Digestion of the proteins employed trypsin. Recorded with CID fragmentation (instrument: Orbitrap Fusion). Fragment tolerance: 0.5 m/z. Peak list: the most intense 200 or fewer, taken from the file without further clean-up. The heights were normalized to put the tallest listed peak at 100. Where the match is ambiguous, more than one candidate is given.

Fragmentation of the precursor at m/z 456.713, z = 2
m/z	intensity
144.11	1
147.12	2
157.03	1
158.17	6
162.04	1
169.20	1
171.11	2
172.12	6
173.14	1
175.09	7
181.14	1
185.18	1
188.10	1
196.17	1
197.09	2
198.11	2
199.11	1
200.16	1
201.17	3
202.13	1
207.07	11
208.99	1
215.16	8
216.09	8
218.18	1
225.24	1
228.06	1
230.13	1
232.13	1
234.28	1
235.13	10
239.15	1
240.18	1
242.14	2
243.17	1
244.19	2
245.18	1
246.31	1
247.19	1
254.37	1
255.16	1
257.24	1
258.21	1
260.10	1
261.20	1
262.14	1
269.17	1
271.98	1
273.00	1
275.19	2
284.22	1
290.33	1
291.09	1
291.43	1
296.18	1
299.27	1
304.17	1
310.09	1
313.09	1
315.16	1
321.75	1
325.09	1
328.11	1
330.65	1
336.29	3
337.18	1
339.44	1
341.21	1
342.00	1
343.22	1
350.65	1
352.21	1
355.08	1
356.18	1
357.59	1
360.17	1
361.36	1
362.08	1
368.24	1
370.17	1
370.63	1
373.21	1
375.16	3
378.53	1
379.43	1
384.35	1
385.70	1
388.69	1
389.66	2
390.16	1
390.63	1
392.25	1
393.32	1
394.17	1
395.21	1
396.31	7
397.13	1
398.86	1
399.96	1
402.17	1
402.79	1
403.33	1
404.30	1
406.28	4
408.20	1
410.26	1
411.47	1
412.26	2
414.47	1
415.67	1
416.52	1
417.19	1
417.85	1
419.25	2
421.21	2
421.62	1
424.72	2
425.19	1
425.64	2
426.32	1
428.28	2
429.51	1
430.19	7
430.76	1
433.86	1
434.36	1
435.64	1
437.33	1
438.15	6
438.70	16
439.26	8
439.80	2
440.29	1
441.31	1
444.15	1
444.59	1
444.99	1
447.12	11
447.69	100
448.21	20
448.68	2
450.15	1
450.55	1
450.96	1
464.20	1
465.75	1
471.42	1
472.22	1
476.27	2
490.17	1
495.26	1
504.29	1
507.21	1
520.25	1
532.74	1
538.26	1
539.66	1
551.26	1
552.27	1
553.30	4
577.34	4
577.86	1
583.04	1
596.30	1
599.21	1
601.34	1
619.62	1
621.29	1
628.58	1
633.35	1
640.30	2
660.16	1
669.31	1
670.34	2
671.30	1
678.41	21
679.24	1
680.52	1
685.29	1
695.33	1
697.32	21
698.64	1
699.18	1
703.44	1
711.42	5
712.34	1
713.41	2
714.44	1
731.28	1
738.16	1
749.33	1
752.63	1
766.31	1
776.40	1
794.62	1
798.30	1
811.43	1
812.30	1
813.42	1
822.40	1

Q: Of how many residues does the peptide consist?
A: Residue count: 8.

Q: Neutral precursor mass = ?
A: 911.411 Da = 2 × (m/z − 1.00728).

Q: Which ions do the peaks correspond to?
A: 406.28 y3; 553.30 y4; 640.30 y5; 697.32 y6; 216.09 b2; 447.69 p-H2O 2+

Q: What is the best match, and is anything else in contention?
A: TNGSFMQK (confident)

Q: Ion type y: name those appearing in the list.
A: y3, y4, y5 and y6.